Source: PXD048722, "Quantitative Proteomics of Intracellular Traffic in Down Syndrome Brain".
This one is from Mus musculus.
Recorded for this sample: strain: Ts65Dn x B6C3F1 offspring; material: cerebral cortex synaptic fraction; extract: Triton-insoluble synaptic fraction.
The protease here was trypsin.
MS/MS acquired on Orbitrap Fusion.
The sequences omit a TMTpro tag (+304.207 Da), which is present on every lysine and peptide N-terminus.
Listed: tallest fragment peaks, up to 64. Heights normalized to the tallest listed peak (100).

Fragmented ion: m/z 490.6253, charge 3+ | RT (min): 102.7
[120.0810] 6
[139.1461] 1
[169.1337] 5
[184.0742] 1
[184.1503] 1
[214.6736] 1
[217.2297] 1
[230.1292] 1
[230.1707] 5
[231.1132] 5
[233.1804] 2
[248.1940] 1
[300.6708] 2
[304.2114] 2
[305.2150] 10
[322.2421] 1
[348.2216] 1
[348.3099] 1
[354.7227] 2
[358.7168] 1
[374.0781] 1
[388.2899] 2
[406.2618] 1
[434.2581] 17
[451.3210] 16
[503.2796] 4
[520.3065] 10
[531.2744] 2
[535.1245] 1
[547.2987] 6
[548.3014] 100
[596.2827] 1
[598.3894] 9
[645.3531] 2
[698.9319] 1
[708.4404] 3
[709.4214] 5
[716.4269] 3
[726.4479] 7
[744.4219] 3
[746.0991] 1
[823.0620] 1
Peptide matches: {"ENPVQFK": "almost certain, 99%"}
Formula: C55[13C]14H110N12[15N]4O18
Theoretical neutral mass: 1468.8535 Da
Error: +0.4 ppm
Cleavages seen: 6 of 6
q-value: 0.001
Precursor neutral mass: 1468.854 Da
Order not fixed by the main ion series: none
Marked peaks:
120.0810 → immonium F
305.2150 → intact tag
406.2618 → a1
434.2581 → b1
451.3210 → y1
520.3065 → a2
531.2744 → b2-NH3
548.3014 → b2
598.3894 → y2
645.3531 → b3
708.4404 → y3-H2O
709.4214 → y3-NH3
716.4269 → a4
726.4479 → y3
744.4219 → b4